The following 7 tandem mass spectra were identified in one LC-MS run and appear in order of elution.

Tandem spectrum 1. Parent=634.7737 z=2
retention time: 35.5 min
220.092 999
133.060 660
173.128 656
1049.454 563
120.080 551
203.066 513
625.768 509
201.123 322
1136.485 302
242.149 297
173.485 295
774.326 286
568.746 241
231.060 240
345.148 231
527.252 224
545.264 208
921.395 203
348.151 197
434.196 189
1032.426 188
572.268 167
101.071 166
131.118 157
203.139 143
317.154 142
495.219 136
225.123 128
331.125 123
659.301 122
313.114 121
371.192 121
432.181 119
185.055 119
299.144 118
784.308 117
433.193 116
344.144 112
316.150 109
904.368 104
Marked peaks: y1 +N at 133.060 | y2 +S at 220.092 | y3 +Q at 348.151 | y4 +F at 495.219 | y7 +SSD at 784.308 | b2 +LQ at 242.149 | b3 +E at 371.192 | b5 +NS at 572.268 | b6 +S at 659.301 | b7 +D at 774.326 | b8 +F at 921.395 | b9 +Q at 1049.454 | b10 +S at 1136.485 | y2-NH3 at 203.066 | y3-NH3 at 331.125 | b2-NH3 at 225.123 | b8-NH3 at 904.368 | b9-NH3 at 1032.426 | p-H2O(2+) at 625.768 | imm. Q at 101.071 | imm. F at 120.080
Leading candidate: LQENSSDFQSN (0.99)
Theoretical neutral mass: 1267.5317 Da; Share of listed intensity explained: 63%; Bond coverage: 9 of 10; Protein: Heterogeneous nuclear ribonucleoprotein H (HNRNPH1, P31943); Species: Homo sapiens; Measured neutral mass: 1267.533 Da

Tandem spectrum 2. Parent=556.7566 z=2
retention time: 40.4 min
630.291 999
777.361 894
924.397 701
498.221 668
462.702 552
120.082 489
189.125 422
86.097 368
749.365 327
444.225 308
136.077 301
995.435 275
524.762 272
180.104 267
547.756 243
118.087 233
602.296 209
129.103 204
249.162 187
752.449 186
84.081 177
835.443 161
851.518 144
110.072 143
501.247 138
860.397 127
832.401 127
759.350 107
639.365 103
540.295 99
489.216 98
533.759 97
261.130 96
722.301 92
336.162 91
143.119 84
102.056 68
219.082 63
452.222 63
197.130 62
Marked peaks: y1 +V at 118.087 | y2 +A at 189.125 | y3 +M(ox) at 336.162 | b4 at 444.225 | b5 +G at 501.247 | b6 +E at 630.291 | b7 +F at 777.361 | b8 +M(ox) at 924.397 | b8(2+) at 462.702 | b9 +A at 995.435 | b9(2+) at 498.221 | b7-H2O at 759.350 | b8-CH4SO at 860.397 | b9-H2O(2+) at 489.216 | a6 at 602.296 | a7 at 749.365 | p-CH4SO(2+) at 524.762 | p-H2O(2+) at 547.756 | int. M(ox)A at 219.082 | imm. E at 102.056 | imm. F at 120.082
Leading candidate: RTADGEFM(ox)AV (0.99)
Theoretical neutral mass: 1111.4968 Da; Share of listed intensity explained: 71%; Bond coverage: 6 of 9; Protein: Alpha-methylacyl-CoA racemase (AMACR, Q9UHK6); Species: Homo sapiens; Measured neutral mass: 1111.499 Da

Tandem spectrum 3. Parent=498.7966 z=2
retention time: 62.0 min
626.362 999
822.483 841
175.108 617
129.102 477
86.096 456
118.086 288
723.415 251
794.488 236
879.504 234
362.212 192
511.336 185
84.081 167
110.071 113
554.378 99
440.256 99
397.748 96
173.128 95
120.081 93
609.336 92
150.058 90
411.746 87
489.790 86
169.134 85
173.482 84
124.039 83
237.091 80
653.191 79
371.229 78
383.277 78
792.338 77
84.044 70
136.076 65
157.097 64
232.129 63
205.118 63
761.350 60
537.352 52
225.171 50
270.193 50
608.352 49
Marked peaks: y1 +V at 118.086 | y2 +G at 175.108 | y4 +PV at 371.229 | b2 +RL at 270.193 | b3 +L at 383.277 | b4 +Q at 511.336 | b5 +D at 626.362 | b6 +P at 723.415 | b6(2+) at 362.212 | b7 +V at 822.483 | b7(2+) at 411.746 | b8 +G at 879.504 | b8(2+) at 440.256 | y2-H2O at 157.097 | b5-H2O at 608.352 | b5-NH3 at 609.336 | a7 at 794.488 | p-H2O(2+) at 489.790 | imm. Q-NH3 at 84.044 | imm. L/I at 86.096
Leading candidate: RLLQDPVGV (0.99)
Theoretical neutral mass: 995.5764 Da; Share of listed intensity explained: 71%; Bond coverage: 7 of 8; Protein: Regulator of G-protein signaling 12 (RGS12, O14924); Species: Homo sapiens; Measured neutral mass: 995.579 Da

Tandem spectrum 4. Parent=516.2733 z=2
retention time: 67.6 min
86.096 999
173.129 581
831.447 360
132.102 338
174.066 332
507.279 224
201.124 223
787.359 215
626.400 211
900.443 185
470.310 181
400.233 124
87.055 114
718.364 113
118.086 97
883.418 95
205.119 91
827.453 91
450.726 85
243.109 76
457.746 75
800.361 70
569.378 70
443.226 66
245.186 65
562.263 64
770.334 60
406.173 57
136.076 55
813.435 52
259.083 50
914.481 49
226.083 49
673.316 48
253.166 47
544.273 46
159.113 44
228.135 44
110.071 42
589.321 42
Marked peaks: y1 +L at 132.102 | y2 +L at 245.186 | y5 +TEN at 589.321 | b2 +SL at 201.124 | b4 +NQ at 443.226 | b5 +T at 544.273 | b6 +E at 673.316 | b7 +N at 787.359 | b8 +L at 900.443 | b7-NH3 at 770.334 | b8-NH3 at 883.418 | a2 at 173.129 | int. LN at 228.135 | int. NQ at 243.109 | imm. L/I at 86.096 | imm. N at 87.055
Leading candidate: SLNQTENLL (0.98)
Theoretical neutral mass: 1030.5295 Da; Share of listed intensity explained: 55%; Bond coverage: 6 of 8; Protein: WD repeat-containing protein 53 (WDR53, Q7Z5U6); Species: Homo sapiens; Measured neutral mass: 1030.532 Da

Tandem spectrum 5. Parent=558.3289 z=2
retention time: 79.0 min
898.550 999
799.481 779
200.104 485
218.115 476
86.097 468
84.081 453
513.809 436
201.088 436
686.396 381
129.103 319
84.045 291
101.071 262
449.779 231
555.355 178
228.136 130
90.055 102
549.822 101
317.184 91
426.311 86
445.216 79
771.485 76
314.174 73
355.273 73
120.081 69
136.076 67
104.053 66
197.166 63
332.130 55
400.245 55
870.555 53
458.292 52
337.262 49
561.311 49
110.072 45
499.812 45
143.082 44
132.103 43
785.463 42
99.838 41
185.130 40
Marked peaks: y1 +A at 90.055 | y2 +Q at 218.115 | y3 +V at 317.184 | y5 +ML at 561.311 | b3 +KLL at 355.273 | b4 +A at 426.311 | b5 +E at 555.355 | b6 +M at 686.396 | b7 +L at 799.481 | b7(2+) at 400.245 | b8 +V at 898.550 | b8(2+) at 449.779 | b9(2+) +Q at 513.809 | y2-H2O at 200.104 | y2-NH3 at 201.088 | b3-H2O at 337.262 | a7 at 771.485 | a8 at 870.555 | p-NH3(2+) at 549.822 | int. LA at 185.130 | int. VQ at 228.136 | int. LAE at 314.174 | int. AEM at 332.130 | int. LAEM at 445.216 | imm. E-H2O at 84.045 | imm. K-NH3 at 84.081 | imm. L/I at 86.097 | imm. Q at 101.071 | imm. M at 104.053
Leading candidate: KLLAEMLVQA (0.99)
Theoretical neutral mass: 1114.6420 Da; Share of listed intensity explained: 89%; Bond coverage: 7 of 9; Protein: DNA-directed RNA polymerase, mitochondrial (POLRMT, O00411); Species: Homo sapiens; Measured neutral mass: 1114.643 Da

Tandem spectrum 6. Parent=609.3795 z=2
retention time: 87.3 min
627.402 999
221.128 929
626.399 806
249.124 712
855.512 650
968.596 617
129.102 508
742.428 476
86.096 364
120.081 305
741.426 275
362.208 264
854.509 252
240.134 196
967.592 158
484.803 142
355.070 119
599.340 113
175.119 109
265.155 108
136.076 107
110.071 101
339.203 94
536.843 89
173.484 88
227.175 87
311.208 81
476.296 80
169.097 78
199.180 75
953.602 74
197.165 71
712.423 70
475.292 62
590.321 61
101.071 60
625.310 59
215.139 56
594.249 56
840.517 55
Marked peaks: y2 +FV at 265.155 | b5 at 599.340 | b7 +KL at 840.517 | b8 +L at 953.602 | imm. L/I at 86.096 | imm. F at 120.081
Leading candidate: KLEDLKLLFV (0.90)
Theoretical neutral mass: 1216.7431 Da; Share of listed intensity explained: 11%; Bond coverage: 3 of 9; Protein: Mediator of RNA polymerase II transcription subunit 7 (MED7, O43513); Species: Homo sapiens; Measured neutral mass: 1216.744 Da

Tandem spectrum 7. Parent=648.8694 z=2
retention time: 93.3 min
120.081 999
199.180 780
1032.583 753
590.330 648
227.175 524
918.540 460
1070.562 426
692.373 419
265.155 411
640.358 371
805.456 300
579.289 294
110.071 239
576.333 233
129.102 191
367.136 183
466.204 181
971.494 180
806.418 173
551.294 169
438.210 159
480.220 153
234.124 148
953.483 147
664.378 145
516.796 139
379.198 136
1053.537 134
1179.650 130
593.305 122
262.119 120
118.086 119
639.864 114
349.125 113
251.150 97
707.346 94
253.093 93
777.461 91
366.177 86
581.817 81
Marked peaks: y1 +V at 118.086 | y2 +F at 265.155 | y3 +N at 379.198 | y8 at 971.494 | y9 +V at 1070.562 | b2 +LL at 227.175 | b6 at 692.373 | b7 +L at 805.456 | b8 +L at 918.540 | b9 +N at 1032.583 | b9(2+) at 516.796 | b10 +F at 1179.650 | b10(2+) at 590.330 | y8-H2O at 953.483 | y9-NH3 at 1053.537 | b10-NH3(2+) at 581.817 | a2 at 199.180 | a6 at 664.378 | a7 at 777.461 | p-H2O(2+) at 639.864 | p-NH3(2+) at 640.358 | int. NF-CO at 234.124 | int. HL at 251.150 | int. DH at 253.093 | int. NF at 262.119 | int. DHL at 366.177 | int. NDH at 367.136 | int. VNDH at 466.204 | int. NDHL at 480.220 | imm. H at 110.071 | imm. F at 120.081
Leading candidate: LLVNDHLLNFV (0.99)
Theoretical neutral mass: 1295.7238 Da; Share of listed intensity explained: 85%; Bond coverage: 7 of 10; Protein: Sister chromatid cohesion protein PDS5 homolog B (PDS5B, Q9NTI5); Species: Homo sapiens; Measured neutral mass: 1295.724 Da

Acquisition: Sample source (organism): Homo sapiens. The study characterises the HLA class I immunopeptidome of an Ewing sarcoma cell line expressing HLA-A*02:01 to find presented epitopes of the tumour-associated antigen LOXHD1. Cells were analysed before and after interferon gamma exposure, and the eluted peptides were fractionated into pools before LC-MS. Experimental condition: run type: fraction series; strain: SK-N-MC expressing HLA-A*02:01; material: cells; health: Ewing sarcoma; treatment: interferon gamma; dose: 100 IU/mL; time: 24 h; extract: HLA class I peptides (bb7.2 immunoprecipitation); fraction: 9. The analysis was done without digesting the sample with a protease. Instrument: Orbitrap Fusion (fragmentation by HCD).